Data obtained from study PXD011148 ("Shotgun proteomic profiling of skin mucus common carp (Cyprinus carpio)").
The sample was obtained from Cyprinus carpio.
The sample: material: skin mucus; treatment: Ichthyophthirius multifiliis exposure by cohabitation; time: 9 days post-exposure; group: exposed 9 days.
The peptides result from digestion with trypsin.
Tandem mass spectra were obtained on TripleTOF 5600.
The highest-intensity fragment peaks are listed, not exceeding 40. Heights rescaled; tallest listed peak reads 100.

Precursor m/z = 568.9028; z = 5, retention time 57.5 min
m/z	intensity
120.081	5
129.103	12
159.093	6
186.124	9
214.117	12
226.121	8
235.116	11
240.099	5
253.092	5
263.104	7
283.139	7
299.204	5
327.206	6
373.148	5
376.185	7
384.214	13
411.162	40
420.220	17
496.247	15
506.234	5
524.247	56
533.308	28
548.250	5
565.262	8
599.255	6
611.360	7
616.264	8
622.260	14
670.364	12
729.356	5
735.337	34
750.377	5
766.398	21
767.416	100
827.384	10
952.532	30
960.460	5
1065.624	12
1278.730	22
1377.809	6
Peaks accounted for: {"imm(F)": 120.081, "GK internal": 186.124, "VGG internal": 214.117, "PQ internal": 226.121, "HD internal": 253.092, "FD internal": 263.104, "GPQ internal": 283.139, "FDL internal": 376.185, "y7^2+": 384.214, "b4": 411.162, "y4": 420.220, "b5-H2O": 506.234, "b5": 524.247, "y5": 533.308, "y12^2+": 611.360, "y6": 670.364, "PQQFDL internal": 729.356, "b8": 735.337, "y7-NH3": 750.377, "y7": 767.416, "y9": 952.532, "b10": 960.460, "y10": 1065.624, "y13": 1278.730, "y14": 1377.809}
Sequences that fit:
  ASHDIPGGPQQFDLVGGVLGKPHITSGR: 90%
PTMs: none; Elemental formula: C125H198N38O38; Calculated monoisotopic mass: 2839.4729 Da; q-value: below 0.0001